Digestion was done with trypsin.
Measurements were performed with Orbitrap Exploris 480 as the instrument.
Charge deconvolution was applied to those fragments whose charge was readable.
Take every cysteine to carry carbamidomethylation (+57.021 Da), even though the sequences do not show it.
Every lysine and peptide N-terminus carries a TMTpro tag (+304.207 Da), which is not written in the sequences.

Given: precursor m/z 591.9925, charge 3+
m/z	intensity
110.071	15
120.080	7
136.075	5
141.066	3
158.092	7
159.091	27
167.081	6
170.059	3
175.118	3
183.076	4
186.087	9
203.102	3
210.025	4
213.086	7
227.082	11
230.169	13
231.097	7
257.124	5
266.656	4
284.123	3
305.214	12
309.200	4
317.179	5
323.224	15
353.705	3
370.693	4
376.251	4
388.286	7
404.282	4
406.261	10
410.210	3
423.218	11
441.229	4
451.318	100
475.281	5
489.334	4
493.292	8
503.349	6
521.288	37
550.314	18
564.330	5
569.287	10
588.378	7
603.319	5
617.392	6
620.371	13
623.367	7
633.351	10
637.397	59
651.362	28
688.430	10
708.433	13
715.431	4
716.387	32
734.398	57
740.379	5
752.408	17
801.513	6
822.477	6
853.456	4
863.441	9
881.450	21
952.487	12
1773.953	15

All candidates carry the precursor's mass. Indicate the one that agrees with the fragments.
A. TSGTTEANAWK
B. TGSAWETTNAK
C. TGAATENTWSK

TSGTTEANAWK, labeled A.

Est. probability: 0.99
Identified fragments: 451.32: y(1), 637.40: y(2), 734.40: b(5)-H2O, 651.36: b(4), 159.09: Imm-W, 881.45: b(6), 550.31: b(3), 752.41: b(5), 1773.95: precursor, 708.43: y(3), 620.37: y(2)-NH3, 952.49: b(7), 305.21: whole tag, 406.26: b(1), 633.35: b(4)-H2O, 863.44: b(6)-H2O, 186.09: internal AN, 493.29: b(2), 158.09: internal AN-CO, 231.10: internal TE, 213.09: internal TE-H2O, 623.37: a(4), 822.48: y(4), 475.28: b(2)-H2O, 257.12: internal ANA, 853.46: a(6), 203.10: internal TT